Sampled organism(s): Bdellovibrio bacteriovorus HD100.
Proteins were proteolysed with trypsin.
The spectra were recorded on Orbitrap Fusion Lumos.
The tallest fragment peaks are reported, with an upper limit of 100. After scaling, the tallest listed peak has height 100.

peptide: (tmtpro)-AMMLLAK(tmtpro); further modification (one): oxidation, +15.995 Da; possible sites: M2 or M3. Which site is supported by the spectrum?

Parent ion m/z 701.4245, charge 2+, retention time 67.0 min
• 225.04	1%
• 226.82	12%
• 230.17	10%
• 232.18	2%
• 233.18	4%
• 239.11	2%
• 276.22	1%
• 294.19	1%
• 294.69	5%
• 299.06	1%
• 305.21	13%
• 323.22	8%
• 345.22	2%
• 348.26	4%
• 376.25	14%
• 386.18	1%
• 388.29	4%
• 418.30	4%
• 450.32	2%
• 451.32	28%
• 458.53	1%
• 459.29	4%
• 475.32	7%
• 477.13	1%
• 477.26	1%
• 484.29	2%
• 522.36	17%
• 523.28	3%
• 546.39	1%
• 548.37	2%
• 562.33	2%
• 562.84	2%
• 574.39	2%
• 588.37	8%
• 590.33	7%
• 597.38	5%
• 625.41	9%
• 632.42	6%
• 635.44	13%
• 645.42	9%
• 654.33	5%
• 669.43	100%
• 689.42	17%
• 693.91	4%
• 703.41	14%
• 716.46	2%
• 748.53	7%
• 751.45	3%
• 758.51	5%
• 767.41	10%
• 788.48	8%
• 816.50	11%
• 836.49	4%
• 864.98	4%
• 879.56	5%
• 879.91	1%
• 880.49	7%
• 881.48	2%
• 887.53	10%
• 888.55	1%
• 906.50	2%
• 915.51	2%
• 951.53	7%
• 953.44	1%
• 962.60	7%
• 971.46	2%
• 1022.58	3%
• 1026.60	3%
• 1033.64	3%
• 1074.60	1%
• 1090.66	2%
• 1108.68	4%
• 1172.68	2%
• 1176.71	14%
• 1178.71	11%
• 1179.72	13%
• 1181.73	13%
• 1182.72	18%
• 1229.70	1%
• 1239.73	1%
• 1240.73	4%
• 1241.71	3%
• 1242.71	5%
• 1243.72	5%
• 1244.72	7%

The peptide is (tmtpro)-AM(ox)MLLAK(tmtpro); the site is M2. The evidence from b2 at 523.28 and y5 at 879.56 fits M2 and not M3.

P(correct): 0.99
Peak identities:
  451.32 y1
  522.36 y2
  635.44 y3
  748.53 y4
  879.56 y5
  1026.60 y6
  376.25 b1
  523.28 b2
  654.33 b3
  767.41 b4
  880.49 b5
  951.53 b6
  962.60 y6-CH4SO
  459.29 b2-CH4SO
  590.33 b3-CH4SO
  703.41 b4-CH4SO
  816.50 b5-CH4SO
  887.53 b6-CH4SO
  348.26 a1
  669.43 precursor-CH4SO^2+
  305.21 cleaved tag